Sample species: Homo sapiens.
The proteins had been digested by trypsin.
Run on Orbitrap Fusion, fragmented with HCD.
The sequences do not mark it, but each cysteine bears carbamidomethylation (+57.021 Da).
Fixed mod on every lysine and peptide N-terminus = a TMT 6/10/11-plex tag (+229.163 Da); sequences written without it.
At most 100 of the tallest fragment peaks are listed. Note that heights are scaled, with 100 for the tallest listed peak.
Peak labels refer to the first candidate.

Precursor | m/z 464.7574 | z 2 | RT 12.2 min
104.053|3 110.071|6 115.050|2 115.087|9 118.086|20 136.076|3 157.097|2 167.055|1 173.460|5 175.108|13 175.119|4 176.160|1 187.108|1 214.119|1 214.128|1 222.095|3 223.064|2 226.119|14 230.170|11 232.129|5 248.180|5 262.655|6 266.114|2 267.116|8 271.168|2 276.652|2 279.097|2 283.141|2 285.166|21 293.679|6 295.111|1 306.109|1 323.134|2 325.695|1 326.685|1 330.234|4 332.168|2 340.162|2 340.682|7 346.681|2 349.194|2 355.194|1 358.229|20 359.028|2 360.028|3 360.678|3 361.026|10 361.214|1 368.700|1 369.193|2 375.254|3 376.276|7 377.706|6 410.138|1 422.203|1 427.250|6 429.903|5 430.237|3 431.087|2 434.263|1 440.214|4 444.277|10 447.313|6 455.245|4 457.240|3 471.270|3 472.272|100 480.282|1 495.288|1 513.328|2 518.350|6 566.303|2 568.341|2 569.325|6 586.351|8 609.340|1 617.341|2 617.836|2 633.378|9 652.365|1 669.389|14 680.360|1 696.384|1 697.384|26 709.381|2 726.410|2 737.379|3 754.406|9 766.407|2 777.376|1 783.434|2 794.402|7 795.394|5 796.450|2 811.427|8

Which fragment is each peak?
115.05 is GG internal, 118.09 is y1, 157.10 is y2-18, 175.11 is y2, 214.12 is y3-18, 226.12 is PQ internal, 230.17 is intact tag, 232.13 is y3, 283.14 is PQG internal, 330.23 is a1, 340.16 is NPQ internal, 358.23 is b1, 440.21 is y5-17, 444.28 is a2, 455.25 is b2-17, 457.24 is y5, 472.27 is b2, 569.33 is b3, 669.39 is a4, 680.36 is b4-17, 697.38 is b4, 726.41 is a5, 737.38 is b5-17, 754.41 is b5, 783.43 is a6, 794.40 is b6-17, 811.43 is b6

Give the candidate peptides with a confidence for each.
QNPQGGV
Estimated confidence: almost certain, 99%

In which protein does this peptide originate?
Acrosin (ACR, P10323), residues 35 to 41.

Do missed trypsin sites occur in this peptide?
It has none.